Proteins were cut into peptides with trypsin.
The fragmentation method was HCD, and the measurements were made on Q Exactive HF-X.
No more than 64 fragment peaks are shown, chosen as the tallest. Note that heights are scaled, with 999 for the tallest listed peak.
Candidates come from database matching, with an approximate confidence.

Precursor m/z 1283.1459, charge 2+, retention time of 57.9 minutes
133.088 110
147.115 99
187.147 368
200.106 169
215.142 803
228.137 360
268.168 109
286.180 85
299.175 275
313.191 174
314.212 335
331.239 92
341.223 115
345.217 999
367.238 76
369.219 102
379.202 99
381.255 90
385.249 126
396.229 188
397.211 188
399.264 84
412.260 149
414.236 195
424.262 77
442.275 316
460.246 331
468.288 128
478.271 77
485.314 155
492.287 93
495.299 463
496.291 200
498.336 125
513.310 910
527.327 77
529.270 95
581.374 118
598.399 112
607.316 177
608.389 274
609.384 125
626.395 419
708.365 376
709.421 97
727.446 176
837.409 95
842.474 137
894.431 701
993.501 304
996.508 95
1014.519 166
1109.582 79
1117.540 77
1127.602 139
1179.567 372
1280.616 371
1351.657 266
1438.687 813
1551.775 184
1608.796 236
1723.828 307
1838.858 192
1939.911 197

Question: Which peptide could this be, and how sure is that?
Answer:
* TLVQALTDN(deam)GISATGEVGETFDPTK: 99%

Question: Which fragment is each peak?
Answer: 147.115 [y1], 187.147 [a2], 200.106 [int. QA], 215.142 [b2], 228.137 [int. VQ], 268.168 [int. ALT-H2O], 286.180 [int. ALT], 299.175 [int. VQA], 313.191 [int. QAL], 314.212 [b3], 341.223 [int. LVQ], 345.217 [y3], 412.260 [int. LVQA], 424.262 [b4-H2O], 442.275 [b4], 460.246 [y4], 485.314 [a5], 495.299 [b5-H2O], 513.310 [b5], 598.399 [a6], 607.316 [y5], 608.389 [b6-H2O], 626.395 [b6], 708.365 [y6], 727.446 [b7], 837.409 [y7], 842.474 [b8], 894.431 [y8], 993.501 [y9], 996.508 [b10-H2O], 1014.519 [b10], 1117.540 [y22-H2O++], 1127.602 [b11], 1179.567 [y11], 1280.616 [y12], 1351.657 [y13], 1438.687 [y14], 1551.775 [y15], 1608.796 [y16], 1723.828 [y17], 1838.858 [y18], 1939.911 [y19]

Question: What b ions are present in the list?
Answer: b2, b3, b4, b5, b6, b7, b8, b10 and b11.

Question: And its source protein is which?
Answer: Protein GrpE (grpE, A0AB35FX29, Leuconostoc gelidum), residues 124 to 148; the same sequence is also encoded elsewhere (other genes: 1).

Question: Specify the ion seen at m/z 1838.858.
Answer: At m/z 1838.858 the ion is y18, which denotes the last 18 residues (DNGISATGEVGETFDPTK), charge 1+.